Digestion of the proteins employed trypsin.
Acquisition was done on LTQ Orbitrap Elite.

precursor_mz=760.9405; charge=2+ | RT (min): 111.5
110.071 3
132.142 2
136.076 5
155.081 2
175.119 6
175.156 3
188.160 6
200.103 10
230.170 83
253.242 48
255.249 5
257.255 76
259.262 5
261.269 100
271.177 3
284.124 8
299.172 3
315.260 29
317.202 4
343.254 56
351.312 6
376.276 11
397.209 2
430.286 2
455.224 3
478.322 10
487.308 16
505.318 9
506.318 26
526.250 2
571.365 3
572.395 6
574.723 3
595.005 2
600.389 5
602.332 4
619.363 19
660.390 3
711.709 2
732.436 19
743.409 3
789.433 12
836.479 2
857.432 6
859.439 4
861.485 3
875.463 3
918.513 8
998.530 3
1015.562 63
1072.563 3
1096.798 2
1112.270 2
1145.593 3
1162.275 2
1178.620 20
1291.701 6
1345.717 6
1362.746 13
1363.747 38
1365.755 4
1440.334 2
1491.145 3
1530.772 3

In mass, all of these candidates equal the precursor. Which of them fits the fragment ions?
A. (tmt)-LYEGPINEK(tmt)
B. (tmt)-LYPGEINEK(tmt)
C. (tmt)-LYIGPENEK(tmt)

The answer is (tmt)-LYPGEINEK(tmt), option B. In terms of matched b and y ions, the counts are 10 for A, 13 for B and 8 for C.

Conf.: 99%
What each peak is: y1 376.276; y2 505.318; y3 619.363; y4 732.436; y5 861.485; y6 918.513; y7 1015.562; y8 1178.620; b1 343.254; b2 506.318; b4 660.390; b5 789.433; b8 1145.593; y2-H2O 487.308; y3-NH3 602.332; y7-NH3 998.530; a1 315.260; a2 478.322; int. PGE 284.124; int. PGEI 397.209; imm Y 136.076; intact tag 230.170